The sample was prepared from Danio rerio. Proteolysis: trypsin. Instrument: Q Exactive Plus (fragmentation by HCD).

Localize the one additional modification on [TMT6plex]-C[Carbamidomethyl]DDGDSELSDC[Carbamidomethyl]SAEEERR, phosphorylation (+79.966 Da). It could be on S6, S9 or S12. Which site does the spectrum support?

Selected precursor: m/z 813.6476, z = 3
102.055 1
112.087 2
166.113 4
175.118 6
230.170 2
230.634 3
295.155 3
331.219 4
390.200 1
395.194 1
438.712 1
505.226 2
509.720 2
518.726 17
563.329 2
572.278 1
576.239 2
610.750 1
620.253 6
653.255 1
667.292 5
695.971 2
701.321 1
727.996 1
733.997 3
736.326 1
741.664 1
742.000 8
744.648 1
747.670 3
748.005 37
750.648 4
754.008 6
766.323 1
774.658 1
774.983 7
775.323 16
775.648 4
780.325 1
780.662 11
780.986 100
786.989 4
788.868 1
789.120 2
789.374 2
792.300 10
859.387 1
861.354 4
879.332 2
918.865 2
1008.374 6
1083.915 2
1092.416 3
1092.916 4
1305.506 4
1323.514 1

Fits S9, not S6: b6 at 879.332 and b7 at 1008.374. y7^2+ at 438.712, y8^2+ at 518.726 and y9^2+ at 576.239 will fit S9 but will not fit S12. The site is S9: [TMT6plex]-C[Carbamidomethyl]DDGDSELS[Phospho]DC[Carbamidomethyl]SAEEERR.

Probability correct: 99%
Fragment assignments:
102.055	Imm-E
112.087	Imm-R-NH3
166.113	y2^2+
175.118	y1
230.170	whole tag
230.634	y3^2+
295.155	y4^2+
331.219	y2
390.200	b1
395.194	y6^2+
438.712	y7^2+
505.226	b2
509.720	y8-H2O^2+
518.726	y8^2+
572.278	y4-NH3
576.239	y9^2+
610.750	y10-H3PO4^2+
620.253	b3
667.292	y11-H3PO4^2+
701.321	y5-NH3
775.323	y13-H3PO4^2+
780.986	prec-H3PO4^3+
792.300	b5
859.387	y7-NH3
861.354	y15-H3PO4^2+
879.332	b6
918.865	y16-H3PO4^2+
1008.374	b7
1083.915	b17-H3PO4^2+
1305.506	b10-H3PO4